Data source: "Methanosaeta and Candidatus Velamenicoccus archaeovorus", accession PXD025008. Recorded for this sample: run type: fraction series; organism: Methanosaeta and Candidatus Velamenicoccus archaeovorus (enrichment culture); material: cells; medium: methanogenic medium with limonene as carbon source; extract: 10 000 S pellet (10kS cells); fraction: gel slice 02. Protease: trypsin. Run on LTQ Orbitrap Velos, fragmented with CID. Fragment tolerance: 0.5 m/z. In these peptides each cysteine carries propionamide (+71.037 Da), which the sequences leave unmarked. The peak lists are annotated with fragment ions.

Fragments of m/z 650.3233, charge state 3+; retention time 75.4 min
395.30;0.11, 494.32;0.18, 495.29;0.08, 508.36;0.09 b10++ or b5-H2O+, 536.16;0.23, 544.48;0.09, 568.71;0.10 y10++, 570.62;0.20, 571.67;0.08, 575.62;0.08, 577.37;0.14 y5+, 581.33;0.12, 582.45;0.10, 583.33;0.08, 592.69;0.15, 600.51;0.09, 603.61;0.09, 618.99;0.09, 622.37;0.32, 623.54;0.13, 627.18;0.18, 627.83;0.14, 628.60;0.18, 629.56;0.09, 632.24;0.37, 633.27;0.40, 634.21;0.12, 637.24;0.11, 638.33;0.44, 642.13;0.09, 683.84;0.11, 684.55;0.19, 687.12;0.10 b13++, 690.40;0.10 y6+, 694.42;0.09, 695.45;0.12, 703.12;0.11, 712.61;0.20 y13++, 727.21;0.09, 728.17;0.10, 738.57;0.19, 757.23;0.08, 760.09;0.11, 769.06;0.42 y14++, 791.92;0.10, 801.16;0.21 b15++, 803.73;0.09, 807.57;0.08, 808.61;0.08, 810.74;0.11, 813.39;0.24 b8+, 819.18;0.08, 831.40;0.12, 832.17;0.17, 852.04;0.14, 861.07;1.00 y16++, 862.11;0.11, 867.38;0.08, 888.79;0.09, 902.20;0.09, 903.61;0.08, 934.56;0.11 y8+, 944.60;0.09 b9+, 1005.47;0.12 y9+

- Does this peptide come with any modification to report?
  The answer is no.

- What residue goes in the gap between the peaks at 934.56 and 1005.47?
  The observed gap, 70.91, agrees with the residue mass of alanine (A), 71.04.

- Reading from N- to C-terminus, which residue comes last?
  Lysine, K.

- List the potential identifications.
  1. EVALLMGVMADELDLDSK: very strong, 99%

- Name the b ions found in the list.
  b8, b9, b13 and b15.

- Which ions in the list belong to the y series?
  y5, y6, y8, y9, y10, y13, y14 and y16.